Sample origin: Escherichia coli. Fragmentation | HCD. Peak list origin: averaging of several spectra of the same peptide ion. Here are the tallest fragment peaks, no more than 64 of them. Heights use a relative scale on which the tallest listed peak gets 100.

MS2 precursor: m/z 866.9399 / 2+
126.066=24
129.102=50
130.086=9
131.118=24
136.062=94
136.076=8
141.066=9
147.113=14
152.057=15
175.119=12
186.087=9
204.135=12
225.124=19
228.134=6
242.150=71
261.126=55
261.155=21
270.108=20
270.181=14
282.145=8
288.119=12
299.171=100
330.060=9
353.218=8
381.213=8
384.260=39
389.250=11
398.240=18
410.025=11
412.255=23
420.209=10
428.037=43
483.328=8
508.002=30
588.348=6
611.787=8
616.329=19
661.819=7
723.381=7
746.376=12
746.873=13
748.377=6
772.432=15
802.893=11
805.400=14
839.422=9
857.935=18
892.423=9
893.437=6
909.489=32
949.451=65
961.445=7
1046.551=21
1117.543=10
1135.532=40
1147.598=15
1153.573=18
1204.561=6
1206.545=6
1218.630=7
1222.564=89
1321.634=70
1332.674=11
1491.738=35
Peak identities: y1-H2O = 129.102 | y1-NH3 = 130.086 | b2-H2O = 141.066 | y1 = 147.113 | y2 = 204.135 | b3-H2O = 270.108 | b3 = 288.119 | y4 = 420.209 | y6 = 616.329 | y13++ = 723.381 | y7 = 772.432 | precursor-H2O++ = 857.935 | y8 = 909.489 | b9 = 961.445 | y9 = 1046.551 | b10 = 1117.543 | y10 = 1147.598 | y11 = 1218.630 | y12 = 1332.674
Rank 1: GTELNATHHRPVSEGK, probability 99%
Modifications: none
Formula: C72H117N25O25
Calculated monoisotopic mass: 1731.8652 Da
Matched intensity: 21%
Bond coverage: 11 of 15
Stretches of unproven order: G1-E3, P11-V12, S13-E14